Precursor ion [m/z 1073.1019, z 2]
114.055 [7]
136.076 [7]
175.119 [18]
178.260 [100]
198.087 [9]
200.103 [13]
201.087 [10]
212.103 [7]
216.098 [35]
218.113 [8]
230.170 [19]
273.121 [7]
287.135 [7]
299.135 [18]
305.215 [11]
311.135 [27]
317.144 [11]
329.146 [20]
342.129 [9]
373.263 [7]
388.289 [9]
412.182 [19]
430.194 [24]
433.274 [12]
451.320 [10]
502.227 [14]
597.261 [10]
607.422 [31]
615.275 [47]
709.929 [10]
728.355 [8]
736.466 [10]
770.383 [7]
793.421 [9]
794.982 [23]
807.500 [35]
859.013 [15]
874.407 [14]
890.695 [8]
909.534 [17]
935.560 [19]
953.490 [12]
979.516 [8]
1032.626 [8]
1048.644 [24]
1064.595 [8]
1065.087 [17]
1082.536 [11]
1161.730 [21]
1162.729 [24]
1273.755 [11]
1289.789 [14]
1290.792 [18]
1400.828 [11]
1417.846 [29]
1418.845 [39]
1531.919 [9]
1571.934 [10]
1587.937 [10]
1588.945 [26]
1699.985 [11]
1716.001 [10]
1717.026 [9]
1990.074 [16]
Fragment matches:
- y1 +R, 175.12
- y2 +K[TMTpro], 607.42
- y3 +E, 736.47
- y4 +A, 807.50
- y5 +Q, 935.56
- y6 +L, 1048.64
- y7 +L, 1161.73
- y8 +Q, 1289.79
- y9 +Q, 1417.85
- y11 +GI, 1587.94
- y12 +Q, 1716.00
- b1 +[Acetyl]-A, 114.06
- b2 +S, 201.09
- b3 +Q, 329.15
- b4 +T, 430.19
- b6 +QG, 615.28
- b7 +I, 728.36
- y9-NH3, 1400.83
- b3-H2O, 311.14
- b4-H2O, 412.18
- b6-H2O, 597.26
- precursor-NH3 2+, 1064.60
- internal-TQG, 287.14
- internal-SQT-H2O, 299.14
- internal-SQT, 317.14
- cleaved tag, 305.22
- y7 M+1, 1162.73
- y8 M+1, 1290.79
- y9 M+1, 1418.85
Call: [Acetyl]-ASQTQGIQQLLQAEK[TMTpro]R [high]
Formula: C85[13C]7H158N26[15N]2O30; Calculated mass: 2144.1874 Da; Precursor mass error: +0.9 ppm; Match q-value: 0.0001; Protein match: V-type proton ATPase subunit G 2 (Atp6v1g2, Q9WTT4)

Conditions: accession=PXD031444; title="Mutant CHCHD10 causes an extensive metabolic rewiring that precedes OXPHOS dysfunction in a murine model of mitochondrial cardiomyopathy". Sample from Mus musculus. Experimental condition: material: heart. The proteins were cleaved with trypsin. Instrument: Orbitrap Fusion Lumos (fragmentation by HCD).